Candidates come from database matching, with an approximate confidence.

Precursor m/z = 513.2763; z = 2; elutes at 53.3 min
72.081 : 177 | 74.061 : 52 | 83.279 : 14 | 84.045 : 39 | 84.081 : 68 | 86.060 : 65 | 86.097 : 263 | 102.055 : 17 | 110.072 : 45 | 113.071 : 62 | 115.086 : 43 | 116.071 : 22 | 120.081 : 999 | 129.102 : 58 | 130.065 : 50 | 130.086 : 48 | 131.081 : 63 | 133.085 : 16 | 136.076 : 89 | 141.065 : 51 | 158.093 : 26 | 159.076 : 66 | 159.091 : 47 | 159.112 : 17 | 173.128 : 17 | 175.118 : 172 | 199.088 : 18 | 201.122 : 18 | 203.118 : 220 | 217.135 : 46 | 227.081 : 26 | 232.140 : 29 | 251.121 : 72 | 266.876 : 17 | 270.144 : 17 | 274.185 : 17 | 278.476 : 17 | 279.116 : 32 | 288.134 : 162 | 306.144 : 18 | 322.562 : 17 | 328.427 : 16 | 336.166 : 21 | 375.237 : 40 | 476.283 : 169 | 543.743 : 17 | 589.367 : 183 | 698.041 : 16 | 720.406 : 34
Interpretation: GTFMLTTVR [99%]
Molecular formula: C45H76N12O13S; Calculated monoisotopic mass: 1024.5376 Da; Precursor error: +0.5 ppm; Matched intensity: 69%; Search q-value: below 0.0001; From protein: endopeptidase La (BG04_1215, A0A0B6AH19); Position in protein: 52-60
Assignments:
| m/z | ion |
|---|---|
| 175.12 | y1 |
| 274.19 | y2 |
| 375.24 | y3 |
| 476.28 | y4 |
| 589.37 | y5 |
| 720.41 | y6 |
| 159.08 | b2 |
| 306.14 | b3 |
| 158.09 | y1-NH3 |
| 141.07 | b2-H2O |
| 288.13 | b3-H2O |
| 131.08 | a2 |
| 173.13 | int TV-CO |
| 201.12 | int TV |
| 251.12 | int FM-CO |
| 279.12 | int FM |
| 72.08 | imm V |
| 74.06 | imm T |
| 86.10 | imm L/I |
| 120.08 | imm F |

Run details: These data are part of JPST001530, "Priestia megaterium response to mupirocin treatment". The biological material was derived from Priestia megaterium NBRC 15308 = ATCC 14581. The sample: strain: NBRC 15308 (ATCC 14581). Digestion: trypsin. Acquired on Q Exactive.